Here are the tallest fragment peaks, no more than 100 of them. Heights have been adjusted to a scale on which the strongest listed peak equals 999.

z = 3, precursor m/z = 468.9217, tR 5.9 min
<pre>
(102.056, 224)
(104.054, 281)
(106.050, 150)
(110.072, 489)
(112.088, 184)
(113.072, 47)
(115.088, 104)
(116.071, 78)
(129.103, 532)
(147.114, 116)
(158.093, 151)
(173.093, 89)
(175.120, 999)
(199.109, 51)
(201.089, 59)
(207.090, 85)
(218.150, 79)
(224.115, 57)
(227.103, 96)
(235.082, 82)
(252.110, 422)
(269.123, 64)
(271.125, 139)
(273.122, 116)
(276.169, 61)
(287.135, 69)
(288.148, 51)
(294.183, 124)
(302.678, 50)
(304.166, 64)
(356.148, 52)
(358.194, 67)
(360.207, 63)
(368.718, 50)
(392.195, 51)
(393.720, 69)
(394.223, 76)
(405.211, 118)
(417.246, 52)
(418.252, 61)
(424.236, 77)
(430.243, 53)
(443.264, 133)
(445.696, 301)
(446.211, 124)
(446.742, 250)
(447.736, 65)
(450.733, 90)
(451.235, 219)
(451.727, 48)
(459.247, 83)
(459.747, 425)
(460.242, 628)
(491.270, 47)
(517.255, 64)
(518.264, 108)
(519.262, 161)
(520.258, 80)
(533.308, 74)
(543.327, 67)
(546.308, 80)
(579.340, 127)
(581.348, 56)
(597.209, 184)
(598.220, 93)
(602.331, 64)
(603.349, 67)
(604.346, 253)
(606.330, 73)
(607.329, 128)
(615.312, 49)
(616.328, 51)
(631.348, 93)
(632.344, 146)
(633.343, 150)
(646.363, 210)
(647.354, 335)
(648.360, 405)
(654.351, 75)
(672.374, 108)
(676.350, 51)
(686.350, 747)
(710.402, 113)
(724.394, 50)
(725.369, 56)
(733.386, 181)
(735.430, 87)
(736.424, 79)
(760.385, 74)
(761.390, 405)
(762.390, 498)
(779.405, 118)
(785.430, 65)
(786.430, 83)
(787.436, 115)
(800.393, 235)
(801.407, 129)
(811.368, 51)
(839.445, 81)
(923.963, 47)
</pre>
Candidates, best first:
  ARTTLEEAKETR: confident
Molecular formula: C57H101N19O22; Intensity explained: 19%; Backbone bonds with an ion: 8 of 11; Protein: Nuclease SbcCD subunit C (DEACI_0396, A0A8S0VVR2); Species: Acididesulfobacillus acetoxydans; Order not shown by the fragments: A1-T4
Explained peaks:
- immonium E, 102.056
- immonium R-NH3, 112.088
- y1-NH3, 158.093
- y1, 175.120
- y2, 276.169
- y5²⁺, 302.678
- y6-H2O²⁺, 358.194
- y3, 405.211
- b4, 430.243
- y4, 533.308
- b5, 543.327
- y5, 604.346
- b6-H2O, 654.351
- b6, 672.374
- y6, 733.386
- b7, 801.407

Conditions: The sample was prepared from Acididesulfobacillus acetoxydans. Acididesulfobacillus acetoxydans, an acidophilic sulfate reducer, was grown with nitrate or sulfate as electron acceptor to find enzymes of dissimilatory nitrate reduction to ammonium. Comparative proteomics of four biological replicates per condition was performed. Sample details: strain: DSM 29876; material: cells; medium: anoxic basal medium with glycerol and yeast extract; time: mid-exponential phase; treatment: nitrate as electron acceptor (20 mM nitrate). Digested with trypsin. The measurements used Orbitrap Exploris 480 as the mass spectrometer and HCD for fragmentation.